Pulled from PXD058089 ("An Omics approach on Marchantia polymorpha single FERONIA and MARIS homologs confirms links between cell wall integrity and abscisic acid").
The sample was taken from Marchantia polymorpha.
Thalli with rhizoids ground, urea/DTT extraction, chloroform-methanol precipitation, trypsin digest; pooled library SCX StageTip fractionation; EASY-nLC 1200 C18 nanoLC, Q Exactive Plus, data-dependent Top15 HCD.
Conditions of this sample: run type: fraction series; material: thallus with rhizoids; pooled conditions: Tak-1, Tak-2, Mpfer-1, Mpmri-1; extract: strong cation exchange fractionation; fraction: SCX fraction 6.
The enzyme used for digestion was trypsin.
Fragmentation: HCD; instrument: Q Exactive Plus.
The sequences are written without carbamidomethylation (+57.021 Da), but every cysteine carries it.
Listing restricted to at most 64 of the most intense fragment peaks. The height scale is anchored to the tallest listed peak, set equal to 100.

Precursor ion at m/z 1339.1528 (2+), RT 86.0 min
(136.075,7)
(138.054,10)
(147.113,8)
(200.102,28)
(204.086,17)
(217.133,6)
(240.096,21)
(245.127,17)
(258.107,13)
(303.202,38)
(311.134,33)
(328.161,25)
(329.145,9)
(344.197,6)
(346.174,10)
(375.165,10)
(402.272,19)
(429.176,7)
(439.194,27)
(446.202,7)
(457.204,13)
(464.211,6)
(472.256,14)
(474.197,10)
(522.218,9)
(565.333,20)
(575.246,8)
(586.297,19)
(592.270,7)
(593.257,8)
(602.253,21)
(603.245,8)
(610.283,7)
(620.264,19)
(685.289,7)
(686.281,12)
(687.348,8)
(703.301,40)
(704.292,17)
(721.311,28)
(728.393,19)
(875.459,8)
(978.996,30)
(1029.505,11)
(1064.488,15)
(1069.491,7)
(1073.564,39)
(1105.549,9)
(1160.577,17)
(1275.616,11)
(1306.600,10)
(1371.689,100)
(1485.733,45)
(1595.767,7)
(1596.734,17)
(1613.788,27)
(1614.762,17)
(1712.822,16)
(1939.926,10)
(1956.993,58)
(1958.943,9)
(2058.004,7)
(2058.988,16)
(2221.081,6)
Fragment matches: 147.113 y1+ +K; 303.202 y3+ +GV; 402.272 y4+ +V; 565.333 y5+ +Y; 728.393 y6+ +Y; 875.459 y7+ +F; 1073.564 y9+ +PT; 1160.577 y10+ +S; 1371.689 y12+ +PN; 1485.733 y13+ +N; 1613.788 y14+ +Q; 1956.993 y17+ +PFV; 978.996 y17++; 2058.004 y18+ +T; 1029.505 y18++; 2221.081 y19+ +Y; 258.107 b2+ +EQ; 329.145 b3+ +A; 457.204 b4+ +Q; 620.264 b5+ +Y; 721.311 b6+ +T; 1064.488 b9+ +PFV; 1306.600 b11+ +QN; 1595.767 y14-H2O+; 1939.926 y17-NH3+; 240.096 b2-H2O+; 311.134 b3-H2O+; 439.194 b4-H2O+; 602.253 b5-H2O+; 603.245 b5-NH3+; 703.301 b6-H2O+; 704.292 b6-NH3+; 592.270 a5+; 200.102 int(QA); 217.133 int(PF-CO); 245.127 int(PF); 328.161 int(QAQ); 344.197 int(PFV); 346.174 int(TPF); 464.211 int(AQYT); 472.256 int(PFVQ); 474.197 int(FYY); 575.246 int(TFYY); 586.297 int(PFVQN); 136.075 Imm-Y
Call: EQAQYTPFVQNPNSPTFYYVGVK, confident, 99%
Calculated monoisotopic mass: 2676.2860 Da
Backbone bonds with an ion: 16 of 22
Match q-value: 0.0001
Precursor neutral mass: 2676.291 Da
Order not fixed by the main ion series: E1-Q2, P7-V9, P12-N13, P15-T16, G21-V22